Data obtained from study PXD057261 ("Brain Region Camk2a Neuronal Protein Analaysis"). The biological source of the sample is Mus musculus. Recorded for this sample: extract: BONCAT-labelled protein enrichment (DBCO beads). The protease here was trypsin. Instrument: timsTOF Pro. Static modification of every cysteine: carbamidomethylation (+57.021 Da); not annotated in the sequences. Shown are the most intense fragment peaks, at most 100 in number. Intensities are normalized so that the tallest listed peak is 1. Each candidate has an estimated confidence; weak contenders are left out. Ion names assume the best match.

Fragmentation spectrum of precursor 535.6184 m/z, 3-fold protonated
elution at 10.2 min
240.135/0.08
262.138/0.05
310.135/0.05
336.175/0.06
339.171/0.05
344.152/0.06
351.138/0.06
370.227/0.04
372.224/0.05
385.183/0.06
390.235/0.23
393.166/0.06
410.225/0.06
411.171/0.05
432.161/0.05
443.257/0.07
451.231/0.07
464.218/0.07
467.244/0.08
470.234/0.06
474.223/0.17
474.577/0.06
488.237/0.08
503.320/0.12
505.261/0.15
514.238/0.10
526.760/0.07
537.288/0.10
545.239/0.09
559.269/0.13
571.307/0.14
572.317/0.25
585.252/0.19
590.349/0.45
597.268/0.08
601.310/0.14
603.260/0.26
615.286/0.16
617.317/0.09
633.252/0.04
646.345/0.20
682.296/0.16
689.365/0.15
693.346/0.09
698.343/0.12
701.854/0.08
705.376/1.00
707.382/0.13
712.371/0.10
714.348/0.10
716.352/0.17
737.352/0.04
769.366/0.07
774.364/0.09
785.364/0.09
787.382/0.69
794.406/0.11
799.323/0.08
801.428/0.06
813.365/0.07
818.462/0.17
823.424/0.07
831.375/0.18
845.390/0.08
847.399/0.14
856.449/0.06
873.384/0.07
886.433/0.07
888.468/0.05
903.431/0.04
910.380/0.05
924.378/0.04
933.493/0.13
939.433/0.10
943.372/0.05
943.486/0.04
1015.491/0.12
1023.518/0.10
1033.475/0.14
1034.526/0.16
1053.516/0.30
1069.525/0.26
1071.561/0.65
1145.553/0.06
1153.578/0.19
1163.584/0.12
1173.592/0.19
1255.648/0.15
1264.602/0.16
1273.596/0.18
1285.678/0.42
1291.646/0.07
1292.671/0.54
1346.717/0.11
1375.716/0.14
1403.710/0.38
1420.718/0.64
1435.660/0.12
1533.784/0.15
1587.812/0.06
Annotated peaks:
y2+	262.138
y3+	390.235
y4+	503.320
y5+	590.349
y6+	705.376
y7+	818.462
y8+	933.493
y8++	467.244
y9+	1034.526
y10+	1163.584
y11++	646.345
y12+	1420.718
y13+	1533.784
b5+	571.307
b7+	787.382
b9+	1015.491
y3-H2O+	372.224
y7-NH3+	801.428
y10-H2O+	1145.553
y12-NH3+	1403.710
y12-H2O++	701.854
b7-H2O+	769.366
b7-H2O++	385.183
EKET internal	488.237
Rank 1: AIEKETDLDSLKDK
Assignment confidence: 99%
Monoisotopic mass: 1603.8305 Da
Precursor mass error: +1.8 ppm
Backbone bonds with an ion: 12 of 13
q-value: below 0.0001
Protein: Tax1-binding protein 1 homolog (Tax1bp1, Q3UKC1)
Location: 245-258
Precursor neutral mass: 1603.833 Da